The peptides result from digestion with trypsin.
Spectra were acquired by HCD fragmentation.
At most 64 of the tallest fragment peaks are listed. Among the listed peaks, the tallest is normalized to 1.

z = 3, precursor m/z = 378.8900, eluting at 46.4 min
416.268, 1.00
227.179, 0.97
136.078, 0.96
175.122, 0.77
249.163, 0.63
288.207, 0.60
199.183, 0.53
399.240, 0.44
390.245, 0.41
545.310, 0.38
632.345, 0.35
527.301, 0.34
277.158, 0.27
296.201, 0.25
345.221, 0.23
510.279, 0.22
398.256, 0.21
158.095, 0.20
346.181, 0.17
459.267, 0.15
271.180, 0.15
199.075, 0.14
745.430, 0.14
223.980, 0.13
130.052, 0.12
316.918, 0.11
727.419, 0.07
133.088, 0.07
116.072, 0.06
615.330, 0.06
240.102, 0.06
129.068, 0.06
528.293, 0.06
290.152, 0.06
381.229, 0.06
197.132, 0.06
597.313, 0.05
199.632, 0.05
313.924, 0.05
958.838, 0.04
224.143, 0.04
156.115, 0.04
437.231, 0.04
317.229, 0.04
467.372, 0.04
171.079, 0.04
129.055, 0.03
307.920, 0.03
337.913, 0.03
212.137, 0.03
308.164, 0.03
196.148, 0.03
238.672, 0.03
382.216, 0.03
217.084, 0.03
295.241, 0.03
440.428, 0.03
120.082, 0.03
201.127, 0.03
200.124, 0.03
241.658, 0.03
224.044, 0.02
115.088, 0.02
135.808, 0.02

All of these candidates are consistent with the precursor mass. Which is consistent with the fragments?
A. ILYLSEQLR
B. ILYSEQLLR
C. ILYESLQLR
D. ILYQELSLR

A, peptide ILYLSEQLR. b and y ions matched in the spectrum: 8 for A, 5 for B, 6 for C and 5 for D.

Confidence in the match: 99%
Peak labels:
- 136.078: immonium Y
- 158.095: y1-NH3
- 175.122: y1
- 199.075: int(SE-H2O)
- 199.183: a2
- 200.124: y3-NH3++
- 201.127: int(LS)
- 217.084: int(SE)
- 227.179: b2
- 249.163: int(LY-CO)
- 271.180: y2-NH3
- 277.158: int(LY)
- 288.207: y2
- 308.164: y5-NH3++
- 390.245: b3
- 398.256: y3-H2O
- 399.240: y3-NH3
- 416.268: y3
- 527.301: y4-H2O
- 545.310: y4
- 632.345: y5
- 727.419: y6-H2O
- 745.430: y6